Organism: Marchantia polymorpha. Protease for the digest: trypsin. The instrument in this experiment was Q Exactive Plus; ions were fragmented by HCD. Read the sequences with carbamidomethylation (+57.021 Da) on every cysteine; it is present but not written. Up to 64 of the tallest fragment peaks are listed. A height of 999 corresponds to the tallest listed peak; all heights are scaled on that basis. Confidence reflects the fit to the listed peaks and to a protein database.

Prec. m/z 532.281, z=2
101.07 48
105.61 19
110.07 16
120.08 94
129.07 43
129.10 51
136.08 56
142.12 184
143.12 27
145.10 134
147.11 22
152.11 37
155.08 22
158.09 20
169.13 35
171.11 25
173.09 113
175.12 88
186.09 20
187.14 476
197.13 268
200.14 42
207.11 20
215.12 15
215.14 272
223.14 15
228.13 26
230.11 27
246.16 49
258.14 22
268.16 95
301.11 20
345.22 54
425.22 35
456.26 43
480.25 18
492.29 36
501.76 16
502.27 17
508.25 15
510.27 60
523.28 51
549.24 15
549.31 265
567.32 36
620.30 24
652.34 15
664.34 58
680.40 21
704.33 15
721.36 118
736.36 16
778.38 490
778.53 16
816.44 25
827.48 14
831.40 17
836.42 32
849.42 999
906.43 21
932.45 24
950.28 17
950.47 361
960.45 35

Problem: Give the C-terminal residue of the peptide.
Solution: Arginine (R)

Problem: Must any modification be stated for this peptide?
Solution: No reportable modification.

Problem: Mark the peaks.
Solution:
101.07 → int. AG-CO
120.08 → Imm-F
129.07 → int. AG
143.12 → int. GL-CO
145.10 → int. TA-CO
155.08 → int. TA-H2O
158.09 → y1-NH3+
171.11 → int. GL
173.09 → int. TA
175.12 → y1+
186.09 → int. AGG
187.14 → a2+
197.13 → b2-H2O+
215.14 → b2+
230.11 → int. TAG
268.16 → b3-H2O+
301.11 → int. AGGD
345.22 → y3+
425.22 → y9++
492.29 → y4+
523.28 → precursor-H2O++
549.31 → y5+
664.34 → y6+
704.33 → y7-NH3+
721.36 → y7+
778.38 → y8+
831.40 → y9-H2O+
849.42 → y9+
932.45 → y10-H2O+
950.47 → y10+

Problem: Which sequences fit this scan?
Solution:
#1 ITAGGDGFGLR | 0.99